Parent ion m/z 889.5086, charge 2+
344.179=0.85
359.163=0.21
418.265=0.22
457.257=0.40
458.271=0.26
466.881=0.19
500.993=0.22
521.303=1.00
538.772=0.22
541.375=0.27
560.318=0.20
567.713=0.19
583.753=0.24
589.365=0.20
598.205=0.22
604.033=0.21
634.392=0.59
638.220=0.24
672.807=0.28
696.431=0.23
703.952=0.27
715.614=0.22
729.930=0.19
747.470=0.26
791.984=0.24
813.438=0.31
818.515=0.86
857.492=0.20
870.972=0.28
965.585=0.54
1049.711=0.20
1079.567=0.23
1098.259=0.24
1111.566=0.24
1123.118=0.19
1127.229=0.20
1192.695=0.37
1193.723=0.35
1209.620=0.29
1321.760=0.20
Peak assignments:
b3	344.179
b4	457.257
y4	521.303
y5	634.392
y6	747.470
b7	813.438
y7	818.515
y8	965.585
y10	1192.695
y11	1321.760
Best candidate: (+42.01)-STLLENIFAIINLFK
Reliability: confident, 99%
PTMs: acetylation on the N-terminus
Chemical formula: C85H136N18O23
Monoisotopic mass: 1777.0026 Da
Explained intensity: 44%
Backbone bonds with an ion: 8 of 14
Protein match: Filaggrin (FLG, P20930)
Residues: 2-16
Measured neutral mass: 1777.003 Da
Residues whose order the peaks leave open: S1-L3, N6-I7, N12-K15

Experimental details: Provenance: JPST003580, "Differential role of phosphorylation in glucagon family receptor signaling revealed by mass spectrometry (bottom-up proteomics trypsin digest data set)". This sample is of Homo sapiens origin. Recorded for this sample: strain: FreeStyle 293-F; material: cells; treatment: vehicle (DMSO); time: 10 min. Enzymatic digestion was performed using trypsin.